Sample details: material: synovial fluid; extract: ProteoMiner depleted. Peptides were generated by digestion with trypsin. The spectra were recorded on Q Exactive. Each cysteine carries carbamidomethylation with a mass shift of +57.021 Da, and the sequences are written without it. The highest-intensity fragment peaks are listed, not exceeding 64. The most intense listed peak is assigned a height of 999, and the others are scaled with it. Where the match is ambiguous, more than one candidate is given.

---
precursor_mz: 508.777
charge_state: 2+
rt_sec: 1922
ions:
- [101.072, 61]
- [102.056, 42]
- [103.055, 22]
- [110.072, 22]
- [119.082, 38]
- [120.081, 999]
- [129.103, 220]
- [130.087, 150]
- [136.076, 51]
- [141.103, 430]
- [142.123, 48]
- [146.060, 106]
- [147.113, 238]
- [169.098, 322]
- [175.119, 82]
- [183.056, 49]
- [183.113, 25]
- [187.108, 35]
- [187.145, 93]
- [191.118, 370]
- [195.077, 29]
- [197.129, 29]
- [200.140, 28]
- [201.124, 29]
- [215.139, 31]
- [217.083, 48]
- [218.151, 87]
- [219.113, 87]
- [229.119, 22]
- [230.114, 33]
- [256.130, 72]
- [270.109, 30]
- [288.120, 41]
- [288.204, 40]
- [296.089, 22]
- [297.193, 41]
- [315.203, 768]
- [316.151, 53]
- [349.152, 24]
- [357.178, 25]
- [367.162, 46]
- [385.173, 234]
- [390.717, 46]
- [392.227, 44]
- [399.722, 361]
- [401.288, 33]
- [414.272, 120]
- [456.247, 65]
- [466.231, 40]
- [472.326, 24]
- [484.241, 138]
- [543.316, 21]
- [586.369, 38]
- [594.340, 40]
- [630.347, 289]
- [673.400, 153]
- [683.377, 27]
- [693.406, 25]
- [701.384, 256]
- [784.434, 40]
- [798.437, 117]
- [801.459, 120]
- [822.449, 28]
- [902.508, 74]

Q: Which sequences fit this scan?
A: FAPASEVPAK (0.99)

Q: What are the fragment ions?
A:
Imm-E	102.06
Imm-F	120.08
y(1)-H2O	129.10
y(1)-NH3	130.09
internal AP-CO	141.10
y(1)	147.11
internal AP	169.10
a(2)	191.12
internal VP	197.13
y(2)-H2O	200.14
y(2)-NH3	201.12
internal SE	217.08
y(2)	218.15
b(2)	219.11
internal EV	229.12
internal PAS	256.13
internal ASE-H2O	270.11
internal ASE	288.12
y(3)-H2O	297.19
y(3)	315.20
internal SEV	316.15
internal PASE	385.17
y(8)-H2O++	390.72
y(8)++	399.72
y(4)	414.27
internal PASEV	484.24
y(5)	543.32
y(6)	630.35
y(7)-H2O	683.38
y(7)	701.38
y(8)	798.44

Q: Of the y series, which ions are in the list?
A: y1, y2, y3, y4, y5, y6, y7 and y8.

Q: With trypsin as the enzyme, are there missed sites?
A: Missed cleavages: none.